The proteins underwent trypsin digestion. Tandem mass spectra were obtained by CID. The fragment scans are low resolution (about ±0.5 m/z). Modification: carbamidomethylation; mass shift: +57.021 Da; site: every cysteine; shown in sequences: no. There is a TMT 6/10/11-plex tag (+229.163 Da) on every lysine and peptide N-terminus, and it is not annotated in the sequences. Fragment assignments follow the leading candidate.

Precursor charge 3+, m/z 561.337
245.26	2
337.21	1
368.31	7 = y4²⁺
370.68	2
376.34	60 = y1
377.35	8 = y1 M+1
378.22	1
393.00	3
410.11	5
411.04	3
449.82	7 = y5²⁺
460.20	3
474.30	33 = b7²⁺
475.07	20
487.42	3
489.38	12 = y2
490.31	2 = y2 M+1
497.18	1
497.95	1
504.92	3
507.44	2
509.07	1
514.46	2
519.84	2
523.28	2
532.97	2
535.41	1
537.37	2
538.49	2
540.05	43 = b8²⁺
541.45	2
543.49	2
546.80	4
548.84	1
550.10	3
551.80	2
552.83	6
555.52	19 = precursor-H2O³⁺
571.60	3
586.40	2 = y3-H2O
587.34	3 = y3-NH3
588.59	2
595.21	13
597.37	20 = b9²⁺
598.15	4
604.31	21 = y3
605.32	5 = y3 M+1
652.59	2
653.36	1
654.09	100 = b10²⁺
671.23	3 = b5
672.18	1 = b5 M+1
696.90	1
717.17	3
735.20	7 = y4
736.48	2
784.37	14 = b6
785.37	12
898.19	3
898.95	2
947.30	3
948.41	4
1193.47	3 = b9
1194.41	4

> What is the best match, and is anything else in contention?
VAISAIYMDLK
Conf.: 0.99